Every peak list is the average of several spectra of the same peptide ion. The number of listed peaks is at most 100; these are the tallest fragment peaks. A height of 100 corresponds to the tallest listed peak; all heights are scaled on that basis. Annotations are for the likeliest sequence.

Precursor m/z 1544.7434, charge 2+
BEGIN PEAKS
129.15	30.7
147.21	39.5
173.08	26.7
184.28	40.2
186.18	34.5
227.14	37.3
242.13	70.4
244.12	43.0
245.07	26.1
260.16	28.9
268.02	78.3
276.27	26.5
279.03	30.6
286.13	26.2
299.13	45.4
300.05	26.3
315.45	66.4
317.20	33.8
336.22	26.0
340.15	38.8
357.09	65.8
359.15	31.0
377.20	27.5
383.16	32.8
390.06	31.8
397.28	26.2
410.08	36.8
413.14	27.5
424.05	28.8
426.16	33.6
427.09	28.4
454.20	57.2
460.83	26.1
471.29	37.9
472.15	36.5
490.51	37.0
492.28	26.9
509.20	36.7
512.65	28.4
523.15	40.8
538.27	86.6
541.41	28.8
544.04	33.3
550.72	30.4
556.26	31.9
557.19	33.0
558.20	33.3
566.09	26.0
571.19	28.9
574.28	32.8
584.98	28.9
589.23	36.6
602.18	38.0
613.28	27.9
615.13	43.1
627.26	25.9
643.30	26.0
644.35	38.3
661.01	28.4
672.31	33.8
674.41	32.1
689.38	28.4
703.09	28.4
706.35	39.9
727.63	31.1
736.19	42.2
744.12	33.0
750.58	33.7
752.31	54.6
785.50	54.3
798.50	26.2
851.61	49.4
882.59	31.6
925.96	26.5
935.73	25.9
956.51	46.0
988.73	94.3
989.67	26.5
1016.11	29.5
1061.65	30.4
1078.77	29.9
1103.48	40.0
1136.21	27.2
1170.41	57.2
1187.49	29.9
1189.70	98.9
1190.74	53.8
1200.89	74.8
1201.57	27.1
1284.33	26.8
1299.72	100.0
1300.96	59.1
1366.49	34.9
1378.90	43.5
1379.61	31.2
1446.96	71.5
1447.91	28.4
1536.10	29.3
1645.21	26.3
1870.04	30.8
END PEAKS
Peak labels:
| m/z | ion |
|---|---|
| 1299.72 | y_11 |
| 988.73 | y_8 |
| 538.27 | y_4 |
| 1200.89 | y_21^2+ |
| 1446.96 | y_12 |
| 242.13 | y_2-H2O |
| 357.09 | b_4 |
| 454.20 | b_5-NH3 |
| 752.31 | y_6 |
| 851.61 | y_7 |
| 1103.48 | y_9 |
| 147.21 | y_1 |
| 602.18 | b_6 |
| 471.29 | b_5 |
| 672.31 | b_7-NH3 |
| 129.15 | y_1-H2O |
| 1078.77 | y_19-H2O^2+ or b_10 |
| 1536.10 | prec-H2O^2+ |
| 260.16 | y_2 |
| 689.38 | b_7 |
| 1447.91 | y_12 iso1 |
| 173.08 | b_2 |
| 989.67 | y_8 iso1 |
| 286.13 | b_3 |
Sequence: ATIANMSPEYGATMGFFPVDHVTLDYLK
Reliability: confident, 99%
Calculated mass: 3087.4722 Da
Cleavages seen: 15 of 27

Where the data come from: The origin of the sample is Zea mays. Acquired with HCD fragmentation. MS2 resolution: low (0.5 m/z tolerance).